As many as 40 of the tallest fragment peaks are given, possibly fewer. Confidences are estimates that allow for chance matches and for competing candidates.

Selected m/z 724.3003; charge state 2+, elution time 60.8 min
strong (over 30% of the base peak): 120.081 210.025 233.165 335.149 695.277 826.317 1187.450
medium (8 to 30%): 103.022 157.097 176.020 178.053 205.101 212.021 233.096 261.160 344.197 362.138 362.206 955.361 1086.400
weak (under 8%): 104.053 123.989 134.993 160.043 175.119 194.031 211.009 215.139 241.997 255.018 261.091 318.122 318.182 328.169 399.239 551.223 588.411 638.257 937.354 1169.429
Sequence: FLTMEMGSTDC[Carbamidomethyl]R, probability 90%
Modifications: carbamidomethylation on C11 | Molecular formula: C58H94N16O21S3 | Calculated monoisotopic mass: 1446.5942 Da | Precursor error: -5.6 ppm | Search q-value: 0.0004 | From protein: Cystatin-M (CST6, Q15828) | Residues: 88-99 | Species: Homo sapiens | Observed mass: 1446.586 Da | Order not shown by the fragments: F1-L2, T9-D10
Assigned peaks: 104.053 immonium M, 120.081 immonium F, 175.119 y1, 205.101 internal TM-CO, 215.139 internal LT, 233.096 internal TM, 233.165 a2, 261.091 internal ME, 261.160 b2, 318.122 y2-NH3, 335.149 y2, 344.197 b3-H2O, 362.138 internal TME, 362.206 b3, 551.223 y4, 638.257 y5, 695.277 y6, 826.317 y7, 937.354 y8-H2O, 955.361 y8, 1086.400 y9, 1169.429 y10-H2O, 1187.450 y10

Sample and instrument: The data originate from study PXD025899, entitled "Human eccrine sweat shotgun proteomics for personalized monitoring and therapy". Derived from Homo sapiens. Sample conditions: run type: pooled QC. The digesting enzyme was trypsin. The measurements used Q Exactive Plus as the mass spectrometer and HCD for fragmentation.